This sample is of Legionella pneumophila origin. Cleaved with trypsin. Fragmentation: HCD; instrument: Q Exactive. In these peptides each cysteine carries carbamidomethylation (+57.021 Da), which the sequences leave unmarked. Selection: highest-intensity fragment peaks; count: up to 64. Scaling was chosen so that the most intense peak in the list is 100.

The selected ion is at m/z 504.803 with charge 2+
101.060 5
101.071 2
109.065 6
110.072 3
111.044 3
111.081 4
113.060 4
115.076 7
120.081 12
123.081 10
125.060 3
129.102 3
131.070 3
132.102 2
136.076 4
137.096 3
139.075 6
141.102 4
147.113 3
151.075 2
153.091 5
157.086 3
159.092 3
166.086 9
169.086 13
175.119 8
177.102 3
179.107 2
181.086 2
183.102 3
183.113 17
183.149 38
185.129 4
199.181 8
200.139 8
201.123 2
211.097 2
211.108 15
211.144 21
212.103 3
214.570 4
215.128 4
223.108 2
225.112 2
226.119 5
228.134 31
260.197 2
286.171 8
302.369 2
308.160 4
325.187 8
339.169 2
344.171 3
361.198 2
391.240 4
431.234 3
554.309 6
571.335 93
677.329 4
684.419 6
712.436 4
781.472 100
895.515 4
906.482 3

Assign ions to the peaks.
175.119 [y1], 361.198 [y2], 571.335 [y4], 286.171 [y4^2], 684.419 [y5], 781.472 [y6], 391.240 [y6^2], 895.515 [y7], 228.134 [b2], 325.187 [b3], 344.171 [y2-17], 554.309 [y4-17], 211.108 [b2-17], 308.160 [b3-17], 200.139 [a2], 183.149 [int(PL-28)], 211.144 [int(PL)], 212.103 [int(NP)], 159.092 [imm. W]

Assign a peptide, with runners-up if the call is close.
1. INPLPLWR - confident

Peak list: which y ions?
y1, y2, y4, y5, y6 and y7.

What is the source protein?
Type IV secretion protein IcmL (C3928_11170, A0A2S6EWR4), residues 336 to 343 (other genes whose proteins hold it: 3).